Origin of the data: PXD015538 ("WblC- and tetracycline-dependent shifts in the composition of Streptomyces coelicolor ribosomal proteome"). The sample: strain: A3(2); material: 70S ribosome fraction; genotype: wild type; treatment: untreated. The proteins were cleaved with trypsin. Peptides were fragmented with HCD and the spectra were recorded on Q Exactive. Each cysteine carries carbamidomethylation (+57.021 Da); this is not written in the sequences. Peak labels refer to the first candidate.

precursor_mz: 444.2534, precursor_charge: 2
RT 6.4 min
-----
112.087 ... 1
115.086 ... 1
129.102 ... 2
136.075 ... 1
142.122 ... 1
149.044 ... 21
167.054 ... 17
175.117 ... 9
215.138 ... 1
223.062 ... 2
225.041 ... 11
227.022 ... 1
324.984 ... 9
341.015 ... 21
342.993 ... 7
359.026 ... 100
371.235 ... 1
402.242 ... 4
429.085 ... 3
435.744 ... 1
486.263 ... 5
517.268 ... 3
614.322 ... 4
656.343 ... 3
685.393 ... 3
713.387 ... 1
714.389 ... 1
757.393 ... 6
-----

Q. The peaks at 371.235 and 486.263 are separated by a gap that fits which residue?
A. The observed gap, 115.028, agrees with the residue mass of aspartate (D), 115.027.

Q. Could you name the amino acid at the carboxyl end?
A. R = arginine.

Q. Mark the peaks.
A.
- 112.087: imm(R-NH3)
- 175.117: y1+
- 215.138: b2+
- 371.235: b3+
- 402.242: y3+
- 435.744: p-NH3++
- 486.263: b4+
- 517.268: y4+
- 614.322: b5+
- 656.343: y5-NH3+
- 685.393: a6+
- 713.387: b6+
- 757.393: y6-NH3+

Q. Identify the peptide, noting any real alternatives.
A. ITRDQVR
Probability correct: 99%

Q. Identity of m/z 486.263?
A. m/z 486.263 is due to b4+, that is, the first 4 residues (ITRD), charge 1+.